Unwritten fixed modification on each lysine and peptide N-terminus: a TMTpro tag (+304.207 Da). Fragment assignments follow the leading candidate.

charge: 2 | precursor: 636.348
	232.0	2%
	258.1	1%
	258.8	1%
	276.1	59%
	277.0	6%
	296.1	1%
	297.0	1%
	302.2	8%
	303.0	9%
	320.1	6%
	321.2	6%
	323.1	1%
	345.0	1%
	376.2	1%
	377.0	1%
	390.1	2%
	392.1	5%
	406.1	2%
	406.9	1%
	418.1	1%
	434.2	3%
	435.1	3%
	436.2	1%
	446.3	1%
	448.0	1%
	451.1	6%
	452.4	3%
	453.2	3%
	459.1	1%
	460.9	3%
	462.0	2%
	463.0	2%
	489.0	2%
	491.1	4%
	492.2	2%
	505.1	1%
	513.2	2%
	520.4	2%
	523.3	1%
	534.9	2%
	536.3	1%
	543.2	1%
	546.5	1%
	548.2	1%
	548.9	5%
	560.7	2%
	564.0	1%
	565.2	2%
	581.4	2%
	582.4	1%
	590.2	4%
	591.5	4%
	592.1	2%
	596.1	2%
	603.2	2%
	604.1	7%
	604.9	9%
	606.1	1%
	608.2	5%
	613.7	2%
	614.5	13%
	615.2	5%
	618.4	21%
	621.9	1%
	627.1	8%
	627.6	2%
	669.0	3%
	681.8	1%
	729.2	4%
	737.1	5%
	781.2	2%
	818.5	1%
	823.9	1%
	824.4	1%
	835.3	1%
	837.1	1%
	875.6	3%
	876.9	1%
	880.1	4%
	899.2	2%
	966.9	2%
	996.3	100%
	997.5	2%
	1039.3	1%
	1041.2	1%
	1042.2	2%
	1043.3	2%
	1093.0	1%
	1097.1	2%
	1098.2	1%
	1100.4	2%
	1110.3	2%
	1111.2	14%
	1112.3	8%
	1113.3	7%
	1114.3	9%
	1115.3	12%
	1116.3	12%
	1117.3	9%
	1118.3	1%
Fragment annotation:
y2	276.1
b1	392.1
b2	491.1
b3	590.2
b7	996.3
Potential peptides:
#1 SVVFSGDTR, 0.98
Mods: only the fixed ones
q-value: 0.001
Observed mass: 1270.681 Da
Residues whose order the peaks leave open: F4-D7, T8-R9

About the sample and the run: Taxonomy: Bacillus phage SPO1. Recorded for this sample: material: phage-infected cell lysate; extract: soluble protein after heat treatment (PISA); multiplexed conditions: buffer control, 3′3′-cGAMP 200 µM, 3′3′-cGG 200 µM; heat gradient 48–58 °C. Proteolytic enzyme: trypsin. Fragment spectra were generated by CID and measured on Orbitrap Eclipse. MS2 resolution: low (0.5 m/z tolerance).